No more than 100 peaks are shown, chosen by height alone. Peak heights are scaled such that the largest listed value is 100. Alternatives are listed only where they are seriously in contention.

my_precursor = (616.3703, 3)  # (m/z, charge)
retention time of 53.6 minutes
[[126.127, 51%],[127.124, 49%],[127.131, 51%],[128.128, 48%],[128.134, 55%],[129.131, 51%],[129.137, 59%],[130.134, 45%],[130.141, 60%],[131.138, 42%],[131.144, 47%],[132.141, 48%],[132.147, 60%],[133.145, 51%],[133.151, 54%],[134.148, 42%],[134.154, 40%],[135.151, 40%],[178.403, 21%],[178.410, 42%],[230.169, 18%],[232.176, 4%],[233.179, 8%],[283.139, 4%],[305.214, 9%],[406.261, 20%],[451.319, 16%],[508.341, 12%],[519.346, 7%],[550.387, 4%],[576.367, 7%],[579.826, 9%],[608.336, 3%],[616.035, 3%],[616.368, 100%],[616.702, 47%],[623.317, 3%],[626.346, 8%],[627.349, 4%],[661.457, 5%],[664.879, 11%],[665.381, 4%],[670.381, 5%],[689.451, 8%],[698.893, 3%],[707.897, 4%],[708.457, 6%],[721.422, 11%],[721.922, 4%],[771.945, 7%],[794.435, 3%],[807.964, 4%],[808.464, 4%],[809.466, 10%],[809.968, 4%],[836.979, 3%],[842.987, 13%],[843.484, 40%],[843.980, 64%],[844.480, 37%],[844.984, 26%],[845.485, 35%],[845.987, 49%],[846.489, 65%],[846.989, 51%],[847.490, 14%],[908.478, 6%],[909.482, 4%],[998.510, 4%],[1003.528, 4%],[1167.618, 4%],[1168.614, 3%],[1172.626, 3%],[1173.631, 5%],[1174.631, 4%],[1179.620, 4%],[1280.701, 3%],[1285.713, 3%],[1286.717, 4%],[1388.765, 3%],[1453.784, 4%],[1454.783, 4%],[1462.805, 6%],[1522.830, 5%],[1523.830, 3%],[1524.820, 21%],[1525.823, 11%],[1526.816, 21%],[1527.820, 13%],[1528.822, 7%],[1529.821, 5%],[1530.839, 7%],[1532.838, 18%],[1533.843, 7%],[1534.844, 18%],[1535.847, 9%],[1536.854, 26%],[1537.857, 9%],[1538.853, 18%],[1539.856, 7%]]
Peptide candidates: not identified
Precursor neutral mass: 1846.089 Da

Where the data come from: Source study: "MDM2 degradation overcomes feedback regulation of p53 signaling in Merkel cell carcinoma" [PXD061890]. Sample origin: Homo sapiens. The enzyme used for digestion was trypsin. Instrument and fragmentation method: Orbitrap Fusion Lumos, HCD.